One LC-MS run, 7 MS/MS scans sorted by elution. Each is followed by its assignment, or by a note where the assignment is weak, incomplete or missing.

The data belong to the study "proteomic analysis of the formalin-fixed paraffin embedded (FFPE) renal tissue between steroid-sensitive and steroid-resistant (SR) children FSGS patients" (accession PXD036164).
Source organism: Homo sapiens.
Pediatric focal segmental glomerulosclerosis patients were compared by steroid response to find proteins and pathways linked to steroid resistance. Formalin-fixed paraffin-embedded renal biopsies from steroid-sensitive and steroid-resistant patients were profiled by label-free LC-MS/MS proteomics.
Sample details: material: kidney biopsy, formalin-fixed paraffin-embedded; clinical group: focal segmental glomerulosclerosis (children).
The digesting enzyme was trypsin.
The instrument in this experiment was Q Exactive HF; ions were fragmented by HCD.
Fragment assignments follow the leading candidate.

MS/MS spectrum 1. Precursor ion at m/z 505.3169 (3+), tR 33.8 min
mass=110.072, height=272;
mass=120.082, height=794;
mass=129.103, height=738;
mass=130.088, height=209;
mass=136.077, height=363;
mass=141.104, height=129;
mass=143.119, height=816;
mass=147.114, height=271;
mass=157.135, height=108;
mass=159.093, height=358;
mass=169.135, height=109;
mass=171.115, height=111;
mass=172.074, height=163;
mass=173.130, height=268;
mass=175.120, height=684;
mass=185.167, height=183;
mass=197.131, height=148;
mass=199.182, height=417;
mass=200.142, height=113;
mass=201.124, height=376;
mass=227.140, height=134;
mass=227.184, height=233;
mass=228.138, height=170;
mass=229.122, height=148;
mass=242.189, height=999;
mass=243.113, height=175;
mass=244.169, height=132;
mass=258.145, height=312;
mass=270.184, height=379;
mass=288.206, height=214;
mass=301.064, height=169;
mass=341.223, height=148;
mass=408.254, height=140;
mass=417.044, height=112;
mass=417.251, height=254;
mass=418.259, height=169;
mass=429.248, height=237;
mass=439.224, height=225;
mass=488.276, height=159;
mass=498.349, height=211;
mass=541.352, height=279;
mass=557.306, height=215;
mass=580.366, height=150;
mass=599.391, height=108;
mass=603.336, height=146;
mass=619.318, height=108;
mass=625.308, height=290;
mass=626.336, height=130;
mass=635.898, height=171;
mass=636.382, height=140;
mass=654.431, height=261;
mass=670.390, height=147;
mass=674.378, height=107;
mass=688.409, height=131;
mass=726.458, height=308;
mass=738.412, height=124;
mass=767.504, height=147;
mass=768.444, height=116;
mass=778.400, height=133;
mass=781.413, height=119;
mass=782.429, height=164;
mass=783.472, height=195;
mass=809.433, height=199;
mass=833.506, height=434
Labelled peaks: 175.120: y1 +R | 288.206: y2 +I | 498.349: y4 +PL | 599.391: y5 +T | 833.506: y7 +PH | 417.251: y7(2+) | 580.366: y10(2+) +VVK | 227.140: b2 +[Formyl]-VV | 341.223: b6(2+) | 408.254: y7-H2O(2+) | 635.898: y11-NH3(2+) | 110.072: imm H
Interpretation: [Formyl]-VVQVVKPHTPLIR
Estimated confidence: 80%

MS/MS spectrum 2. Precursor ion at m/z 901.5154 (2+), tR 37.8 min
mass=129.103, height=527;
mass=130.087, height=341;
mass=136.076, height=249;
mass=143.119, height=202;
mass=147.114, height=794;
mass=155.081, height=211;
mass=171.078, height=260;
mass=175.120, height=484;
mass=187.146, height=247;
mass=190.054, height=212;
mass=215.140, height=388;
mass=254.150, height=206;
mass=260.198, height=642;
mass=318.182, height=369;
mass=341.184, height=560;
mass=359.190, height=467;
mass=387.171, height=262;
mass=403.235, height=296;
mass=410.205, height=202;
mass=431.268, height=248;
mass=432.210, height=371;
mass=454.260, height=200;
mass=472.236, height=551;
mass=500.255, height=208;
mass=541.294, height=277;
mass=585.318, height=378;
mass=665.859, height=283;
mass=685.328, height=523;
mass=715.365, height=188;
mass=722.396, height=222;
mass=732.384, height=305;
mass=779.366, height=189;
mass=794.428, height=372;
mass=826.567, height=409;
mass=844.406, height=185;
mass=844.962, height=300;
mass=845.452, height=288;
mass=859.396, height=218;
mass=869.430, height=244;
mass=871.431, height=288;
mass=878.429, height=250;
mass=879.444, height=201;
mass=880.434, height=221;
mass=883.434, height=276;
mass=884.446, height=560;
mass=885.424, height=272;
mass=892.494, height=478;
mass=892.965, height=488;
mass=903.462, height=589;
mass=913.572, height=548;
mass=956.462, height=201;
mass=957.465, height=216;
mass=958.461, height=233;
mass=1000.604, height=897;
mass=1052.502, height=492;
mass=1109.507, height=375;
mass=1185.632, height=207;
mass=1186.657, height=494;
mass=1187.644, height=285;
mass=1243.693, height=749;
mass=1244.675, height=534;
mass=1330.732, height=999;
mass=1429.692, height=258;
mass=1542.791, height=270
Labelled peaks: 147.114: y1 +K | 260.198: y2 +L | 913.572: y8 | 1000.604: y9 +S | 1243.693: y11 +GW | 1330.732: y12 +S | 794.428: y15(2+) +GSL | 844.962: y16(2+) +T | 215.140: b2 +LT | 359.190: b4 +GS | 715.365: b14(2+) | 1542.791: b15 +I | 129.103: y1-H2O | 130.087: y1-NH3 | 254.150: b3-H2O | 341.184: b4-H2O | 454.260: b5-H2O | 541.294: b6-H2O | 871.431: b9-H2O | 958.461: b10-H2O | 187.146: a2 | 892.494: precursor-H2O(2+)
Interpretation: LTGSLSGWSSPK[Methyl]DVILK
Estimated confidence: 65%
Close rivals: LTGSLSGWSSPKD[Methyl]VILK (20%)

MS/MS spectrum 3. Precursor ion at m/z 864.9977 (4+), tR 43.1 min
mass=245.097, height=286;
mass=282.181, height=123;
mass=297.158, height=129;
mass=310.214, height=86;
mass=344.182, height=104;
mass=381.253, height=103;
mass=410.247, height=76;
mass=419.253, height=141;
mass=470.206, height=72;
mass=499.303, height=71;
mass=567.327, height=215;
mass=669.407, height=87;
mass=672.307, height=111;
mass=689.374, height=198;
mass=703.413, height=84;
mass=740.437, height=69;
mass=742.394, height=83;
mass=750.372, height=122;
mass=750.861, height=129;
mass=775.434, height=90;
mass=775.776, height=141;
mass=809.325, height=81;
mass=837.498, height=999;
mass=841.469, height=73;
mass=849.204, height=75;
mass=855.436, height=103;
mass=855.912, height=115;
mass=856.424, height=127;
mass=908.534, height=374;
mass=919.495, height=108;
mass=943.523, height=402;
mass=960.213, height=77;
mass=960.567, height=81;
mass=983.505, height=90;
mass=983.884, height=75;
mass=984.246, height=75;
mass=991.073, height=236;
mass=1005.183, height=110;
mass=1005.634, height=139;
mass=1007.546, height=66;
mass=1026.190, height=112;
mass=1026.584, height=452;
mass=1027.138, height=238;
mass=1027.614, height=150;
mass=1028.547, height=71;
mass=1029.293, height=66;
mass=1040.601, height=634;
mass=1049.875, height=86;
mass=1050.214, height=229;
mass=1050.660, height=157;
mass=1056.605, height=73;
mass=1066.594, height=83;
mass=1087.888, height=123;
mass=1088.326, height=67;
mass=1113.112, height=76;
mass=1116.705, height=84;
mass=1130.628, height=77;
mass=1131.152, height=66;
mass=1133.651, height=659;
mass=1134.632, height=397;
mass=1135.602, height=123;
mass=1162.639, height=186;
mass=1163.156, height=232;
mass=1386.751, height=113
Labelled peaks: 499.303: y5 | 669.407: y7 +GL | 740.437: y8 +A | 837.498: y9 +P | 419.253: y9(2+) | 908.534: y10 +A | 1133.651: y12 +PQ | 567.327: y12(2+) | 689.374: y14(2+) +PM[Oxidation] | 310.214: b3 +VPL | 381.253: b4 +A | 991.073: b23(2+) | 1040.601: b24(2+) +V | 1162.639: b26(2+) +PM[Oxidation] | 775.434: b26(3+) | 943.523: b12-H2O | 245.097: int(PM[Oxidation]) | 282.181: int(PLA) | 297.158: int(PQA) | 470.206: int(PM[Oxidation]PQ)
Interpretation: VPLAGAAGGPGIGR[Dimethyl]AAGR[Dimethyl]GIPAGVPM[Oxidation]PQAPAGLAGPVR
Estimated confidence: 25%
Close rivals: VPLAGAAGGPGIGR[Dimethyl]AAGR[Dimethyl]GIPAGVP[Oxidation]MPQAPAGLAGPVR (10%)

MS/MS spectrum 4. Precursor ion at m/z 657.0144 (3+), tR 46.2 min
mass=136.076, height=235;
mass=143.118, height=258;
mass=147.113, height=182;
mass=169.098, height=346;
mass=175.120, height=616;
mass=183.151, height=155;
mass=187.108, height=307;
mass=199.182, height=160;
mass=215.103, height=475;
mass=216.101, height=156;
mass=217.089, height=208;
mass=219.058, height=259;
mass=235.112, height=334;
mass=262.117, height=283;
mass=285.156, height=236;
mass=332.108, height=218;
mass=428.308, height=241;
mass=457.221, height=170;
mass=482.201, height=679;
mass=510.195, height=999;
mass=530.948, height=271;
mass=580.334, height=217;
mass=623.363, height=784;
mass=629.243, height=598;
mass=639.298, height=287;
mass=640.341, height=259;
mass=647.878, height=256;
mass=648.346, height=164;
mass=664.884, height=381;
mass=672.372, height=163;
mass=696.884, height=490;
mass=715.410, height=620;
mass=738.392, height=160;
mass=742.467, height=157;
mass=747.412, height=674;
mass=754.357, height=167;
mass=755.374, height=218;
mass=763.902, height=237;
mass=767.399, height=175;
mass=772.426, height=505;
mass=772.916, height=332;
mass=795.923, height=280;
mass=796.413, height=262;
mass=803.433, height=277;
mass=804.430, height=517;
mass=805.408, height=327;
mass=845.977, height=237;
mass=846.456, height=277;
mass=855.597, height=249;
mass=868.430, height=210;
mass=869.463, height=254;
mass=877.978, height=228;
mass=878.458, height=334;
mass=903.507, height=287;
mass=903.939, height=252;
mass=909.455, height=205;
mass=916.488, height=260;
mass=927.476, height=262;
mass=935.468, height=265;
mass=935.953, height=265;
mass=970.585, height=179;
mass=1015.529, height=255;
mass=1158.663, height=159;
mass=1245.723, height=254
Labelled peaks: 175.120: y1 +R | 1245.723: y11 | 623.363: y11(2+) | 696.884: y12(2+) +M[Oxidation] | 747.412: y13(2+) +T | 804.430: y14(2+) +N | 935.468: y16(2+) +DF | 215.103: b2 +VD | 664.884: y12-CH4SO(2+) | 715.410: y13-CH4SO(2+) | 738.392: y13-H2O(2+) | 772.426: y14-CH4SO(2+) | 795.923: y14-NH3(2+) | 869.463: y15-NH3(2+) | 187.108: a2
Interpretation: VDFNTM[Oxidation]SSTDLLNALK[Dimethyl]R
Estimated confidence: 75%

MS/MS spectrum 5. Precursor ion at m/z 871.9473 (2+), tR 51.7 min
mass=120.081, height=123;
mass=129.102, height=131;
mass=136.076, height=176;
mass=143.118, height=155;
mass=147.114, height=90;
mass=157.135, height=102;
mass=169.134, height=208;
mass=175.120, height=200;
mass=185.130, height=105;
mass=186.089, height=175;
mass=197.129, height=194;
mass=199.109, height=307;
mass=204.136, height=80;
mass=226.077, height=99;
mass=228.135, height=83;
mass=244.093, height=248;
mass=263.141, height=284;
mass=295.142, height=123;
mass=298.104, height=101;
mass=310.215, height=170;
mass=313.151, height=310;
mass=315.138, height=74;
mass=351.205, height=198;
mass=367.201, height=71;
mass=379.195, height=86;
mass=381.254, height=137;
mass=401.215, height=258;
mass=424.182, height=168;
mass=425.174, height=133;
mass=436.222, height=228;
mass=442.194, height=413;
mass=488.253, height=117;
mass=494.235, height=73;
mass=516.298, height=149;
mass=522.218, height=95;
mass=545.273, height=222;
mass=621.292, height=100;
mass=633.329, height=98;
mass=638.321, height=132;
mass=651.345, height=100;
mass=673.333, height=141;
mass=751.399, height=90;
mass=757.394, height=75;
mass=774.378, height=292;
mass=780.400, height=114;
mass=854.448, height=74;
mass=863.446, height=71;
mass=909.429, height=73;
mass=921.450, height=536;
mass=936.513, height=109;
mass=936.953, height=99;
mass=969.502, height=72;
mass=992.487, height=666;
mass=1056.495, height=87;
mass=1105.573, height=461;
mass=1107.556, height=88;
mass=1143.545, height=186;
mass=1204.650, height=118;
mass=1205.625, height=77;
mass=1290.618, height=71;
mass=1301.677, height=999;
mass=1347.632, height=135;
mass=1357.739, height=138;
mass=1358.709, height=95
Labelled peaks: 175.120: y1 +R | 401.215: y3 +PE | 488.253: y4 +S | 545.273: y5 +G | 673.333: y6 +Q | 774.378: y7 +T | 921.450: y8 +F | 992.487: y9 +A | 1105.573: y10 +L | 1204.650: y11 +V | 1301.677: y12 +P | 651.345: y12(2+) | 199.109: b2 +[Formyl]-VA | 313.151: b3 +N | 442.194: b4 +E | 638.321: b6 +PV | 751.399: b7 +L | 969.502: b9 +AF | 295.142: b3-H2O | 424.182: b4-H2O | 425.174: b4-NH3 | 522.218: b5-NH3 | 621.292: b6-NH3 | 863.446: precursor-NH3(2+) | 157.135: int(LA-CO) | 169.134: int(PV-CO) | 185.130: int(LA) | 186.089: int(AN) | 197.129: int(PV) | 244.093: int(NE) | 310.215: int(PVL) | 381.254: int(PVLA) | 120.081: imm F
Interpretation: [Formyl]-VANEPVLAFTQGSPER
Estimated confidence: 55%

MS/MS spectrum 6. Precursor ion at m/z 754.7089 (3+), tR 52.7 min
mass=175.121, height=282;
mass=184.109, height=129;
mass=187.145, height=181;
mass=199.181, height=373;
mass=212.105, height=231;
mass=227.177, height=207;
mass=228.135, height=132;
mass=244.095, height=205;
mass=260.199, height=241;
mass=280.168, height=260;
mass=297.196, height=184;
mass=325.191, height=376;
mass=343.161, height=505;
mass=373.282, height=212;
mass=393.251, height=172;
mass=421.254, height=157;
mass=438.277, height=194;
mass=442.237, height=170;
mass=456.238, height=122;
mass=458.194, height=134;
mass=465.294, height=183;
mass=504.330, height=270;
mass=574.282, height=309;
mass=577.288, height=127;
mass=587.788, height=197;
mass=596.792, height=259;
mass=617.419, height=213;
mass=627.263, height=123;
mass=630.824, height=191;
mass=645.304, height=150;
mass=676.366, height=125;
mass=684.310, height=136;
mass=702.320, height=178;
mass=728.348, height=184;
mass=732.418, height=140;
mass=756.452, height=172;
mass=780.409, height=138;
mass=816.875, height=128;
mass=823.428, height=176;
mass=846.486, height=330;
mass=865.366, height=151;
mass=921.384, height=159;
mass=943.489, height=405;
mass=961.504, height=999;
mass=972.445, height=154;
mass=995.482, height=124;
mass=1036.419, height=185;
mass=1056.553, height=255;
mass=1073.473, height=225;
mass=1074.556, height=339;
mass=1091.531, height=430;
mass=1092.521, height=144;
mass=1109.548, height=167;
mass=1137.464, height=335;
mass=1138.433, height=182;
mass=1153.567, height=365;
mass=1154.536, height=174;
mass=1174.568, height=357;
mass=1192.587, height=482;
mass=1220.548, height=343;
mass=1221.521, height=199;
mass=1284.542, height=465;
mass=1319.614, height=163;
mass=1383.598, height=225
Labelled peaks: 175.121: y1 +R | 574.282: y4 +HFD | 645.304: y5 +A | 921.384: y7 +EM[Oxidation] | 1036.419: y8 +D | 1137.464: y9 +T | 1284.542: y10 +F | 1383.598: y11 +V | 212.105: b2 +[Carbamidomethyl]-GP | 325.191: b3 +L | 438.277: b4 +L | 780.409: b7 +VQD | 728.348: y6-CH4SO | 1073.473: y9-CH4SO | 1220.548: y10-CH4SO | 1319.614: y11-CH4SO | 184.109: a2 | 297.196: a3 | 343.161: int(VQD)
Interpretation: [Carbamidomethyl]-GPLLVQDVVFTDEM[Oxidation]AHFDR
Estimated confidence: 70%

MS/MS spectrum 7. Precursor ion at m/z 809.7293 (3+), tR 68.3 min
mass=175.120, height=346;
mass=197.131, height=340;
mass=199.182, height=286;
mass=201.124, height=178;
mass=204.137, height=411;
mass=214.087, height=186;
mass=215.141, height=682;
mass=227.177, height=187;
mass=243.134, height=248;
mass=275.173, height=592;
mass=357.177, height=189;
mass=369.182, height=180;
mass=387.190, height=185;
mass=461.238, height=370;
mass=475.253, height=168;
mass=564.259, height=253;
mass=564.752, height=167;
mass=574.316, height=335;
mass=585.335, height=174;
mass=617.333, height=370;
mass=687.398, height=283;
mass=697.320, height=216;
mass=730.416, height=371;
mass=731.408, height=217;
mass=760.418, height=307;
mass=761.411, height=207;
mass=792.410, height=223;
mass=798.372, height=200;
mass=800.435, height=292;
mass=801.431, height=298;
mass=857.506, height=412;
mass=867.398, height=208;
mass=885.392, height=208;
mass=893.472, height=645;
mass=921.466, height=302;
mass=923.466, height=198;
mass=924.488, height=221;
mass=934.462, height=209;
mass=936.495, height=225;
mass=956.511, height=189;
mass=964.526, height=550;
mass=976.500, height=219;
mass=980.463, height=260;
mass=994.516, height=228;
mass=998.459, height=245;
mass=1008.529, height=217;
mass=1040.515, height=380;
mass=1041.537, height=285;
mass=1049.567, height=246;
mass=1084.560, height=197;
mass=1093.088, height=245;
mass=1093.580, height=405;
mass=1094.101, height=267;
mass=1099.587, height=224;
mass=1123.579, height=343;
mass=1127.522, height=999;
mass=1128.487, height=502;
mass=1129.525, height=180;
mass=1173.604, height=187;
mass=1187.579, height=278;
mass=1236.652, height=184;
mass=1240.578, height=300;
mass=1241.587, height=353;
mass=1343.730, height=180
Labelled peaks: 204.137: y2 +GK | 275.173: y3 +A | 617.333: y6 +NEV | 730.416: y7 +L | 893.472: y8 +Y | 1040.515: y9 +M[Oxidation] | 1187.579: y10 +F | 885.392: b8 | 998.459: b9 +L | 1127.522: b10 +E | 564.259: b10(2+) | 1240.578: b11 +L | 1123.579: y10-CH4SO | 921.466: y16-NH3(2+) | 980.463: b9-H2O | 357.177: int(LNE) | 1241.587: b11 13C
Interpretation: DGTTH[Carbamidomethyl]QTSLELFM[Oxidation]YLNEVAGK
Estimated confidence: 30%